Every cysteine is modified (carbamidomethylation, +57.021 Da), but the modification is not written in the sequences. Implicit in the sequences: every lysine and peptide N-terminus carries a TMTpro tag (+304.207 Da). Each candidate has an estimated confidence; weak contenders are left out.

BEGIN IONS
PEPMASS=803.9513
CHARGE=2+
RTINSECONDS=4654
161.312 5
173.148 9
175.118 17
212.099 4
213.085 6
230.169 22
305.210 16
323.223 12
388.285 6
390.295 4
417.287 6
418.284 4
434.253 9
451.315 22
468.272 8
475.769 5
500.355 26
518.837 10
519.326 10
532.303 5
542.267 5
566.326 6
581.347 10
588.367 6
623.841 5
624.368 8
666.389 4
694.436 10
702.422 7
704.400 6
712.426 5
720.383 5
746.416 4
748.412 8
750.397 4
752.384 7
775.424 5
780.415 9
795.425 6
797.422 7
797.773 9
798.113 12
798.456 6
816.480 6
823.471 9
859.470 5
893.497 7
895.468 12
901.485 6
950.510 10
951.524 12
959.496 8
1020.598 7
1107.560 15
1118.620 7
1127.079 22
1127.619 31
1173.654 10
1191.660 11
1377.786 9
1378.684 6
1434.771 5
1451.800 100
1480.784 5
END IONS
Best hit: EGSGLFPDLLVR
Conf.: 0.90
Mods: only the fixed ones
Molecular formula: C67[13C]7H120N16[15N]2O21
Calculated monoisotopic mass: 1605.9051 Da
Precursor error: -10.6 ppm
Matched intensity: 19%
From protein: Dynein axonemal assembly factor 5 (DNAAF5, Q86Y56)
Position in protein: 815-826
Order taken from the database: G2-L5, P7-D8, L9-V11
Fragment assignments: y1 (175.118) | cleaved tag (305.210) | b1 (434.253) | y4 (500.355) | y6 (712.426) | b5 (748.412) | p-NH3++ (795.425) | b6 (895.468) | b8 (1107.560) | y11 (1173.654)

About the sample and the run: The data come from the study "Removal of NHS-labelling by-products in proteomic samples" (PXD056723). Species in the dataset: Homo sapiens and Bos taurus. Recorded for this sample: strain: Expi293; material: cell line tryptic peptides; treatment: Tris quench. The digesting enzyme was trypsin. Which instrument and fragmentation? Orbitrap Ascend and HCD.